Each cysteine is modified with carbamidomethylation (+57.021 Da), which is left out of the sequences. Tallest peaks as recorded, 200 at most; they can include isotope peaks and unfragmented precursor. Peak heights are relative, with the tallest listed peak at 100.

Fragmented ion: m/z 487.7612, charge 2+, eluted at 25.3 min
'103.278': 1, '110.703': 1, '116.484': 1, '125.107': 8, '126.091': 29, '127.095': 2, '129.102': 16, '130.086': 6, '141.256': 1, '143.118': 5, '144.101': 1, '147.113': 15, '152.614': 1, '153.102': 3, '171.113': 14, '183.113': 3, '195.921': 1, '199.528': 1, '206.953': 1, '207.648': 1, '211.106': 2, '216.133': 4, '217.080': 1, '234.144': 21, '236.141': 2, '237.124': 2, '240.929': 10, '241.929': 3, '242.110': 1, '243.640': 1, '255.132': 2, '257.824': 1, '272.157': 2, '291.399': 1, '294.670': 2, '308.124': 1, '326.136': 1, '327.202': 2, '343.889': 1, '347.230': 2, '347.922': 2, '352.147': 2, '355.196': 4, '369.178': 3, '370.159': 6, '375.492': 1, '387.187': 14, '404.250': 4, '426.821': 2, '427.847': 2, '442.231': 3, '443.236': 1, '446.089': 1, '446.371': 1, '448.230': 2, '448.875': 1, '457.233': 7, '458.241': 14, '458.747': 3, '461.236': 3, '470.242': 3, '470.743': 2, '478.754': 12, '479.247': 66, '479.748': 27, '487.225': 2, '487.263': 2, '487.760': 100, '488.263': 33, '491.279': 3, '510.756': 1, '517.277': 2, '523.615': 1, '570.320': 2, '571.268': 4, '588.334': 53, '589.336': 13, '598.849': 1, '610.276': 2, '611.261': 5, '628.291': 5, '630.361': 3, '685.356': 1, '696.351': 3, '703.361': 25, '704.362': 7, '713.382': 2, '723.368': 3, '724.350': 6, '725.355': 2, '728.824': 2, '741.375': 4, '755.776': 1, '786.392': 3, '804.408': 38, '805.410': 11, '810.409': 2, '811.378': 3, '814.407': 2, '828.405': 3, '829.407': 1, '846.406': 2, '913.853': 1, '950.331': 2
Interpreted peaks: y1 +K at 147.11 | y2 +S at 234.14 | y3 +L at 347.23 | y4 +G at 404.25 | y5 +S at 491.28 | y6 +P at 588.33 | y6^2+ at 294.67 | y7 +D at 703.36 | y8 +T at 804.41 | b1 +[+42.0106]-K at 171.11 | b2 +T at 272.16 | b3 +D at 387.19 | b5 +PS at 571.27 | b6 +G at 628.29 | b7 +L at 741.38 | b8 +S at 828.41 | y1-H2O at 129.10 | y1-NH3 at 130.09 | y2-H2O at 216.13 | y6-H2O at 570.32 | y7-H2O at 685.36 | y8-H2O at 786.39 | b2-NH3 at 255.13 | b3-H2O at 369.18 | b3-NH3 at 370.16 | b6-H2O at 610.28 | b6-NH3 at 611.26 | b7-H2O at 723.37 | b7-NH3 at 724.35 | b8-NH3 at 811.38 | a1 at 143.12 | a7 at 713.38 | precursor-H2O^2+ at 478.75 | precursor-NH3^2+ at 479.25 | precursor^2+ at 487.76 | internal TD at 217.08 | internal PSGL at 355.20 | internal PSGLS at 442.23 | internal PSGLS iso1 at 443.24 | precursor-NH3^2+ iso1 at 479.75 | precursor^2+ iso1 at 488.26 | y6 iso1 at 589.34 | y7 iso1 at 704.36 | b7-NH3 iso1 at 725.36 | y8 iso1 at 805.41 | b8 iso1 at 829.41
Assignment: [+42.0106]-KTDPSGLSK [almost certain]
Modified residues: acetylation on the N-terminus | Elemental formula: C41H71N11O16 | Intensity explained: 78% | Bonds covered: 8 of 8 | Protein match: CD166 antigen (ALCAM, Q13740) | Location: 423-431 | Measured neutral mass: 973.508 Da

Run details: organism=Homo sapiens. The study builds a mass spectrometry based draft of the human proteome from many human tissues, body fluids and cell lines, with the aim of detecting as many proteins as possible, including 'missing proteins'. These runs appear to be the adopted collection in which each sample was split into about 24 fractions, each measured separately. The proteins underwent trypsin digestion. Fragmentation mode: HCD.